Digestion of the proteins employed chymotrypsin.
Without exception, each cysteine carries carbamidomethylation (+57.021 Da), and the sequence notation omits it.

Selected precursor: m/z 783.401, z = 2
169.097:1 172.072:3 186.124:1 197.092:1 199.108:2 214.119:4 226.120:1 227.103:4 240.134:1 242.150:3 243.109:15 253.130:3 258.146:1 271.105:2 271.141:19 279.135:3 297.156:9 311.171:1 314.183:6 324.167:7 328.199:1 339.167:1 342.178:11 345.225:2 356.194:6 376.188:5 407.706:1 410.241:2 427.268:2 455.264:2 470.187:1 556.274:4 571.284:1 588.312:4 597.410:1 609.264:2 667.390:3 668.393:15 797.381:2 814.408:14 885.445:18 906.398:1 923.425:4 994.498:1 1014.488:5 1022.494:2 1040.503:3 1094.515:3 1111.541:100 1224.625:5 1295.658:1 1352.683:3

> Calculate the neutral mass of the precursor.
1564.787 Da, calculated as (m/z − 1.00728) × 2.

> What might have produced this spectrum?
VNGAIPEAPENERVA
Confidence: 99%

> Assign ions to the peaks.
y3 +RVA at 345.225 | y5 +NE at 588.312 | y7 +PE at 814.408 | y7²⁺ at 407.706 | y8 +A at 885.445 | y9 +E at 1014.488 | y10 +P at 1111.541 | y10²⁺ at 556.274 | y11 +I at 1224.625 | y12 +A at 1295.658 | y13 +G at 1352.683 | b2 +VN at 214.119 | b3 +G at 271.141 | b4 +A at 342.178 | b5 +I at 455.264 | y3-NH3 at 328.199 | y5-NH3 at 571.284 | y7-NH3 at 797.381 | y10-NH3 at 1094.515 | b2-NH3 at 197.092 | b3-H2O at 253.130 | b4-H2O at 324.167 | a2 at 186.124 | a4 at 314.183 | a5 at 427.268 | int AP at 169.097 | int NG at 172.072 | int PE-CO at 199.108 | int PE at 227.103 | int GAI at 242.150 | int NGA at 243.109 | int NGAI at 356.194 | int PENE at 470.187

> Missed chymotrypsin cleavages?
It has none.